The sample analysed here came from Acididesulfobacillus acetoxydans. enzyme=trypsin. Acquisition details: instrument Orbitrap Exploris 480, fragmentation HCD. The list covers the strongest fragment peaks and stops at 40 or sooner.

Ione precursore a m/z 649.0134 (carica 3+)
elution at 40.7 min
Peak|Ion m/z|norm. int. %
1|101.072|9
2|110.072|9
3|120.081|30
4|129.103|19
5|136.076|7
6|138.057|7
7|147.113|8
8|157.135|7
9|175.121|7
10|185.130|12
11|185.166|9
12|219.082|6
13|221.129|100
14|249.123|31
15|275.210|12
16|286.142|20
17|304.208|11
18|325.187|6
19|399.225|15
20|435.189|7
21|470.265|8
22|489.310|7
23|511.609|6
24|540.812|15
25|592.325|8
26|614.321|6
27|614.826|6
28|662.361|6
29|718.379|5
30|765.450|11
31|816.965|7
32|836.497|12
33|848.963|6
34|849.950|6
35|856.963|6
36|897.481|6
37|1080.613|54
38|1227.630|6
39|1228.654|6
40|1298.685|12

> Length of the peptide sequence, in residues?
17 residues long.

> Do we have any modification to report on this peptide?
Yes, this peptide carries oxidation on M8.

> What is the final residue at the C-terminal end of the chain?
Residue: lysine (K).

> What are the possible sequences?
TFADVIAM[Oxidation]PFAYIVDKK 0.99

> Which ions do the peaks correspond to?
{"y1": 147.113, "y2": 275.210, "y4": 489.310, "y6": 765.450, "y7": 836.497, "y9": 1080.613, "y9++": 540.812, "y10": 1227.630, "y10++": 614.321, "y11": 1298.685, "y15++": 848.963, "b2": 249.123, "b4": 435.189, "b7": 718.379, "y1-H2O": 129.103, "a2": 221.129, "internal IA-CO": 157.135, "internal IA": 185.130, "internal AM[Oxidation]": 219.082, "internal ADV": 286.142, "internal ADVI": 399.225, "imm. F": 120.081, "imm. Y": 136.076, "y10++ isotope": 614.826}

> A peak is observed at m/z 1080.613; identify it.
At m/z 1080.613: y9, corresponding to the last 9 residues (PFAYIVDKK), charge 1+.